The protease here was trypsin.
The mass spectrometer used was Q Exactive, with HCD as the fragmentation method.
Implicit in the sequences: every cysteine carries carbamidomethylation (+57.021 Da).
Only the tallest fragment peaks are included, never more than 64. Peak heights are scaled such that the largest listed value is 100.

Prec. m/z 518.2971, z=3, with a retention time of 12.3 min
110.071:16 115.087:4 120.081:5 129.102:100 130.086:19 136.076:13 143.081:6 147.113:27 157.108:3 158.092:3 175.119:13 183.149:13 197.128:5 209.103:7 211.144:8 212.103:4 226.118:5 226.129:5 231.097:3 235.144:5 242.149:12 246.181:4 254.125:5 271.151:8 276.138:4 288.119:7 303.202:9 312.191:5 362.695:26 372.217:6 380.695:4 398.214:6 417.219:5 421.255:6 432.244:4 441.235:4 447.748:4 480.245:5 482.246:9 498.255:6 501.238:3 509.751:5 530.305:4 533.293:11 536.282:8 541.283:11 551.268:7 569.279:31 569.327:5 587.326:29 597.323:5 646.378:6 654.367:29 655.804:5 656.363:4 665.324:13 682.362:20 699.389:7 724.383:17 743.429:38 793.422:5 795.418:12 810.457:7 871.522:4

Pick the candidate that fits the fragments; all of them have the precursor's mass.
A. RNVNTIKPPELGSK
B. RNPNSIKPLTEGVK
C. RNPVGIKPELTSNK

The answer is RNPNSIKPLTEGVK, option B. The matched b and y ions number 3 for A, 14 for B and 2 for C.

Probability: 99%
Fragment assignments: y1-H2O (129.102), y1-NH3 (130.086), y1 (147.113), y2 (246.181), b2-NH3 (254.125), b2 (271.151), b5-H2O²⁺ (276.138), internal TEG (288.119), y3 (303.202), internal PLT (312.191), y7²⁺ (372.217), y4 (432.244), internal PLTE (441.235), b4 (482.246), internal PLTEG (498.255), y5 (533.293), a5 (541.283), b5-H2O (551.268), b5 (569.279), internal PLTEGV (597.323), y6 (646.378), a6 (654.367), b6 (682.362), y7 (743.429), b7 (810.457), y8 (871.522)